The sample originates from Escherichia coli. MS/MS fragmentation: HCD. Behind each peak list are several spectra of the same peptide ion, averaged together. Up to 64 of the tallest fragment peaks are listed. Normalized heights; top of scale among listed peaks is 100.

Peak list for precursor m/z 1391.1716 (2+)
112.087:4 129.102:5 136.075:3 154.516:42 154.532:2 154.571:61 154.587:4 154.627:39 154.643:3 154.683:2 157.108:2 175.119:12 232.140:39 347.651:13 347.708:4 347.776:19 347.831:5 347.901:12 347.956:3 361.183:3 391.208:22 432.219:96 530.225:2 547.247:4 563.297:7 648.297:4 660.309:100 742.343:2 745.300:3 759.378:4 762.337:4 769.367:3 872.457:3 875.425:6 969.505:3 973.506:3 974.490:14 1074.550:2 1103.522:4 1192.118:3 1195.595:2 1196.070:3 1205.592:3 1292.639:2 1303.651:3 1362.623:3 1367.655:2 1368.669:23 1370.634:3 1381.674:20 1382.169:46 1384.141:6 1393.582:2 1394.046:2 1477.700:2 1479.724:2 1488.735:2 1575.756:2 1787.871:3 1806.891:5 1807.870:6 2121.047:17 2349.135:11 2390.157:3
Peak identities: [(175.119, "y1"), (232.140, "y2"), (361.183, "y3"), (432.219, "y4"), (547.247, "y5"), (648.297, "y6"), (762.337, "y7"), (875.425, "y8"), (974.490, "y9"), (1103.522, "y10"), (1303.651, "y12"), (1196.070, "y23++"), (391.208, "b3"), (660.309, "b6"), (759.378, "b7"), (872.457, "b8"), (973.506, "b9"), (1074.550, "b10"), (1205.592, "b11"), (1292.639, "b12"), (1807.870, "b17"), (157.108, "y1-H2O"), (530.225, "y5-NH3"), (742.343, "b7-NH3"), (1382.169, "prec-H2O++"), (112.087, "imm(R-NH3)"), (136.075, "imm(Y)")]
Potential peptides: {"AYRPGDVLTTMSGQ(+0.98)TVEVLNTDAEGR": "99%"}
Mods: deamidation on Q14
Elemental formula: C116H189N33O44S
Monoisotopic mass: 2780.3287 Da
Backbone bonds with an ion: 19 of 25
Taxon: Escherichia coli
Residues the ladder does not order: A1-R3, P4-D6, G13-Q14, T15-V16